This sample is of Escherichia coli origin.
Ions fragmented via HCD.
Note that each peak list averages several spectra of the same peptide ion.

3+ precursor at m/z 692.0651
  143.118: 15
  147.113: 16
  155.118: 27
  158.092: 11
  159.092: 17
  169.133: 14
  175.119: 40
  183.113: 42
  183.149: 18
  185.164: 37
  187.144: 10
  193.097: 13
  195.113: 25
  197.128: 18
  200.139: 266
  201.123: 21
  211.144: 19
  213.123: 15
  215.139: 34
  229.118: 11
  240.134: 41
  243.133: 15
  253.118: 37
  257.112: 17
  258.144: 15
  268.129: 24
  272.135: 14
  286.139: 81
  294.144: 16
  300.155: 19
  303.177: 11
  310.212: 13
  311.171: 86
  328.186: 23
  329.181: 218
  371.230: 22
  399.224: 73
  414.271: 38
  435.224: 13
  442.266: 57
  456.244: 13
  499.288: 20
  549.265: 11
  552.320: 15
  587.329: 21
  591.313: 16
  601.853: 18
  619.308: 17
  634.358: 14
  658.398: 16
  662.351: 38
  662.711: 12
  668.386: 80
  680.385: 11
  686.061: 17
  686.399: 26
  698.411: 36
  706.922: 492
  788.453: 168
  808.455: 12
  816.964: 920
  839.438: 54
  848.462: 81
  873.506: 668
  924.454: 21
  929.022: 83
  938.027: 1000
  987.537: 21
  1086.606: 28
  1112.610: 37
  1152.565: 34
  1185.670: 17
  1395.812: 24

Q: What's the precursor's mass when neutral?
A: 2073.173 Da, the result of (m/z minus 1.00728) times 3.

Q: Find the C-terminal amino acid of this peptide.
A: Arginine, written R.

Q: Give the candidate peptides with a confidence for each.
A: AKEIGYPLVVRPSYVLGGR [confident, 99%]

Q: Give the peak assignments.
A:
175.119	y1
848.462	y8
552.320	y10^2+
601.853	y11^2+
658.398	y12^2+
706.922	y13^2+
788.453	y14^2+
816.964	y15^2+
873.506	y16^2+
938.027	y17^2+
668.386	y18^3+
200.139	b2
329.181	b3
442.266	b4
499.288	b5
662.351	b6
158.092	y1-NH3
272.135	y3-NH3
987.537	y9-NH3
1086.606	y10-NH3
1185.670	y11-NH3
1395.812	y13-NH3
698.411	y13-NH3^2+
808.455	y15-NH3^2+
929.022	y17-H2O^2+
183.113	b2-NH3
311.171	b3-H2O
213.123	b4-NH3^2+
414.271	a4
634.358	a6
686.061	prec-H2O^3+
183.149	internal PL-CO
211.144	internal PL
215.139	internal EI-CO
240.134	internal KE-H2O
243.133	internal EI
258.144	internal KE
300.155	internal EIG
310.212	internal PLV
371.230	internal KEI
686.399	prec-H2O^3+ M+1